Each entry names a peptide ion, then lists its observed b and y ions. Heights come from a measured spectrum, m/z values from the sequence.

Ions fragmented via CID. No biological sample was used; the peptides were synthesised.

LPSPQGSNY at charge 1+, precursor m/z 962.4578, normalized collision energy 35
440.178 1 y_4
523.287 6 b_5
568.236 3 y_5
580.309 5 b_6
665.289 100 y_6
667.341 6 b_7
752.321 33 y_7
781.384 24 b_8
849.374 17 y_8

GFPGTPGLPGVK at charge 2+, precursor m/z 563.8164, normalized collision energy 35
400.255 2 y_4
460.219 6 b_5
461.771 100 y_10(2+)
667.414 10 y_7
727.377 1 b_8
825.483 1 y_9
922.536 3 y_10

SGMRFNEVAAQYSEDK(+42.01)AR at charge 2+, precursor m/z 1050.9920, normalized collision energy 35
416.262 62 y_3
432.202 6 b_4
531.289 18 y_4
532.253 3 b_10(2+)
555.265 2 y_9(2+)
579.271 2 b_5
596.282 4 b_11(2+)
660.331 4 y_5
677.814 1 b_12(2+)
693.314 8 b_6
704.839 2 y_12(2+)
747.363 13 y_6
761.860 3 y_13(2+)
785.851 1 b_14(2+)
822.356 40 b_7
835.394 1 y_14(2+)
843.365 1 b_15(2+)
910.427 22 y_7
913.445 4 y_15(2+)
921.425 16 b_8
963.936 2 b_17(2+)
978.965 10 y_16(2+)
992.462 22 b_9
1007.476 28 y_17(2+)
1038.485 11 y_8
1063.499 9 b_10
1109.522 31 y_9
1180.559 50 y_10
1191.557 17 b_11
1279.628 50 y_11
1354.621 15 b_12
1408.670 9 y_12
1441.653 7 b_13
1522.713 10 y_13
1570.695 27 b_14
1669.782 21 y_14
1685.722 100 b_15
1855.828 2 b_16
1926.865 14 b_17

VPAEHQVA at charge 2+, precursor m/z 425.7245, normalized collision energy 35
189.123 5 y_2
197.128 7 b_2
267.637 1 b_5(2+)
268.166 1 b_3
317.182 6 y_3
327.664 3 y_6(2+)
331.666 42 b_6(2+)
376.190 100 y_7(2+)
381.201 83 b_7(2+)
397.208 8 b_4
454.241 2 y_4
534.267 8 b_5
583.283 2 y_5
654.321 21 y_6
662.326 21 b_6
751.373 15 y_7
761.394 1 b_7